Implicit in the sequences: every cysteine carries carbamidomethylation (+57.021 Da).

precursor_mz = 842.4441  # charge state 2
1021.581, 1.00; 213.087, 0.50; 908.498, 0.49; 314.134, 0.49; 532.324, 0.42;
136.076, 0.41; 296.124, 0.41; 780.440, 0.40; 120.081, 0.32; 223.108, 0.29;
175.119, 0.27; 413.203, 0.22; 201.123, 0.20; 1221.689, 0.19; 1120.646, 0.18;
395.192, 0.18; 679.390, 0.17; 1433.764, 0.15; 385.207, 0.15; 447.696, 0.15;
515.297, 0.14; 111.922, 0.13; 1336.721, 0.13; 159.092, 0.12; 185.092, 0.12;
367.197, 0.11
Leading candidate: YSPDTVLQTFPFLR, confident, 99%
PTMs: none
Molecular formula: C80H118N18O22
Monoisotopic mass: 1682.8668 Da
Precursor mass error: +4.1 ppm
Explained intensity: 89%
Protein match: Peptidoglycan glycosyltransferase (Synpcc7942_0580, Q31QQ7)
Residues: 342-355
Protein's organism: Synechococcus elongatus
Observed mass: 1682.874 Da
Order taken from the database: Y1-S2, P11-L13
Annotation: 120.081 -> imm(F); 136.076 -> imm(Y); 175.119 -> y1; 185.092 -> internal SP; 201.123 -> internal TV; 213.087 -> internal PD; 223.108 -> a2; 296.124 -> internal PDT-18; 314.134 -> internal PDT; 413.203 -> internal PDTV; 515.297 -> y4-17; 532.324 -> y4; 679.390 -> y5; 780.440 -> y6; 908.498 -> y7; 1021.581 -> y8; 1120.646 -> y9; 1221.689 -> y10; 1336.721 -> y11; 1433.764 -> y12

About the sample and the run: Taxonomy: Synechococcus elongatus PCC 7942 = FACHB-805. Conditions of this sample: strain: PCC 7942; material: isolated thylakoid membranes; genotype: wild type; medium: BG11; treatment: growth light (40 µmol photons m-2 s-1); time: 14 days. Proteolysis: trypsin. Measured on Q Exactive.